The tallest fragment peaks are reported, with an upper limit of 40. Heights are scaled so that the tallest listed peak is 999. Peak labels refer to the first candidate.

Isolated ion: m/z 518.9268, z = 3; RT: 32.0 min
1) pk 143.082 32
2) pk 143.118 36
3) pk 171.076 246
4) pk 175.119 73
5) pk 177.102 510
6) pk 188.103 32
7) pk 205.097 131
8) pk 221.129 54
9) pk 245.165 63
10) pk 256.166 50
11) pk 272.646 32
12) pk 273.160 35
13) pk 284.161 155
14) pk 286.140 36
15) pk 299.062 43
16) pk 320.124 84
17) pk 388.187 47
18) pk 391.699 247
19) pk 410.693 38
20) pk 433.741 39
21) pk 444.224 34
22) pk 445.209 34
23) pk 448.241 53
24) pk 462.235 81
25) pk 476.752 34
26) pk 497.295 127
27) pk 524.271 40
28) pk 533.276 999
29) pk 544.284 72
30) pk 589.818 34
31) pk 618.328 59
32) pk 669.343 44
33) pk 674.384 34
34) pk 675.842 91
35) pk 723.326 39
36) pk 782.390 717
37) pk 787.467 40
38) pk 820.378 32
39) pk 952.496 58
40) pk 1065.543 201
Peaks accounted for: y1 +R 175.119, y4 +KGH 497.295, y6 +GD 669.343, y7 +P[+15.9949] 782.390, y7^2 391.699, y8^2 +L 448.241, y9 +G 952.496, y9^2 476.752, y10 +P[+15.9949] 1065.543, y10^2 533.276, y11^2 +L 589.818, y12^2 +G 618.328, y13^2 +D 675.842, b2 +GF 205.097, b3 +D 320.124, y10-H2O^2 524.271, a2 177.102, internal-P[+15.9949]G-CO 143.082, internal-P[+15.9949]G 171.076, internal-GLP[+15.9949] 284.161, internal-DGL 286.140
Candidate peptides:
1. GFDGLP[+15.9949]GLP[+15.9949]GDKGHR (confidence 90%)
Modifications: oxidation on P6 and oxidation on P9
Formula: C67H103N21O22
Matched intensity: 83%
Bond coverage: 10 of 14
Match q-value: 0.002

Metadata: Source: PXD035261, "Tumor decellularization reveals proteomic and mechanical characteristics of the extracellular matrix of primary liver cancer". Taxonomy: Homo sapiens. The sample was digested using trypsin. Instrument: Orbitrap Fusion Lumos (fragmentation by HCD).